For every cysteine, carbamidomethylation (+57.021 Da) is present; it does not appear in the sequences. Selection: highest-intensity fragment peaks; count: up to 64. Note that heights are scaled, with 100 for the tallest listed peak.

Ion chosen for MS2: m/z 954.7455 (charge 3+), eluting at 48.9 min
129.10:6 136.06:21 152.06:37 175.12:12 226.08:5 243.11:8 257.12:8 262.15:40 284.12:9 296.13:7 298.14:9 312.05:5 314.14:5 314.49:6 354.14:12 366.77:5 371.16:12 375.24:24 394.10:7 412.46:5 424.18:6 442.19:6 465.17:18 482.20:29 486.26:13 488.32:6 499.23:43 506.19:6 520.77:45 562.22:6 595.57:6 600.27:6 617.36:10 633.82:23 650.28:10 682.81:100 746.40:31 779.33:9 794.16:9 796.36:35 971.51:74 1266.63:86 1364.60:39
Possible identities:
* AGQNQPAEPDASACTPES[Phospho]PQEELLSR (0.99)
Elemental formula: C113H181N34O49PS | Theoretical neutral mass: 2861.2175 Da | Explained intensity: 80% | Bond coverage: 12 of 25 | Protein match: Junctional cadherin 5-associated protein (JCAD, Q9P266) | Location: 1106-1131 | Species: Homo sapiens | Residues whose order the peaks leave open: A1-Q3, P6-E8, P9-T15, P16-S18, P19-Q20
Interpreted peaks: y1 (175.12); internal-QN (243.11); b3 (257.12); y2 (262.15); internal-PDA (284.12); internal-PAE (298.14); b4-NH3 (354.14); b4 (371.16); y3 (375.24); internal-PES[Phospho] (394.10); internal-PDASA (442.19); b5-NH3 (482.20); y8^2 (486.26); y4 (488.32); b5 (499.23); y9-H3PO4^2 (520.77); y5 (617.36); y11-H3PO4^2 (633.82); y11^2 (682.81); y6 (746.40); b8-NH3 (779.33); b8 (796.36); y8 (971.51); y11-H3PO4 (1266.63); y11 (1364.60)

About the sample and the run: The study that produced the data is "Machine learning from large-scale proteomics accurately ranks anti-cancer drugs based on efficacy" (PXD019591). Biological source: Homo sapiens. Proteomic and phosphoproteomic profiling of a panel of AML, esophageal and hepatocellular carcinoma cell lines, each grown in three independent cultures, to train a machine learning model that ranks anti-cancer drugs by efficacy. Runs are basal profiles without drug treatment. Peptides were generated by digestion with trypsin. Run on Q Exactive Plus.